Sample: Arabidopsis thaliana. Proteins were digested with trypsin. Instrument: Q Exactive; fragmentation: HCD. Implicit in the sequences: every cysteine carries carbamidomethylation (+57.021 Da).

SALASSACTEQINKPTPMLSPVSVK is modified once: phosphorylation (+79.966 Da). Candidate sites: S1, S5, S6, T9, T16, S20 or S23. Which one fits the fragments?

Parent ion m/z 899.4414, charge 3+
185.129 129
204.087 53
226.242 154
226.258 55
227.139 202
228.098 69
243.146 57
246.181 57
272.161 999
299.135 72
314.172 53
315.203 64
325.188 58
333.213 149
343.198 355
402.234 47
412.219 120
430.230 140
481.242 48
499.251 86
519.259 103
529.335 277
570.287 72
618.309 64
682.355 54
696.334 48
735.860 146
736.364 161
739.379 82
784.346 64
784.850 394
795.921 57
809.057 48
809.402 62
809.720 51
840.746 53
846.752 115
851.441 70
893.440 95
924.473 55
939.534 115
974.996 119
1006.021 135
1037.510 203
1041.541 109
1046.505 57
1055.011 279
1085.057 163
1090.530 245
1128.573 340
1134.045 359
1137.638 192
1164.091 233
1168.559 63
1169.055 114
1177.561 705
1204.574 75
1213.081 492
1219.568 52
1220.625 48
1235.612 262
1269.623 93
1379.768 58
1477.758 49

The fragment evidence, y3 at 333.213 and y5 at 529.335, agrees with S20 but not with S23. y9²⁺ at 519.259, y6 at 696.334 and y9 at 1037.510 will fit S20 but will not fit T16. Judged by y9²⁺ at 519.259, y9 at 1037.510 and y11 at 1235.612, the fit is to S20 and not to T9. The modification is on S20: SALASSACTEQINKPTPMLS[+79.9663]PVSVK.

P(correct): 0.99
Ion assignments:
185.129	int(AL)
243.146	int(NK)
246.181	y2
272.161	b3
315.203	y3-H2O
325.188	b4-H2O
333.213	y3
343.198	b4
402.234	a5
412.219	b5-H2O
430.230	b5
499.251	b6-H2O
519.259	y9²⁺
529.335	y5
570.287	b7-H2O
618.309	y11²⁺
682.355	y12²⁺
696.334	y6
739.379	y13²⁺
795.921	y14²⁺
809.057	y22³⁺
846.752	y23³⁺
851.441	y15-NH3²⁺
893.440	precursor-H2O³⁺
924.473	y16²⁺
939.534	y9-H3PO4
974.996	y17²⁺
1006.021	y18-H3PO4²⁺
1037.510	y9
1041.541	y19-H3PO4²⁺
1046.505	y18-NH3²⁺
1055.011	y18²⁺
1085.057	y20-H3PO4²⁺
1090.530	y19²⁺
1128.573	y21-H3PO4²⁺
1134.045	y20²⁺
1137.638	y11-H3PO4
1164.091	y22-H3PO4²⁺
1168.559	y21-H2O²⁺
1169.055	y21-NH3²⁺
1177.561	y21²⁺
1204.574	y22-NH3²⁺
1213.081	y22²⁺
1219.568	b12
1220.625	y23-H3PO4²⁺
1235.612	y11
1269.623	y23²⁺
1379.768	y13-H3PO4
1477.758	y13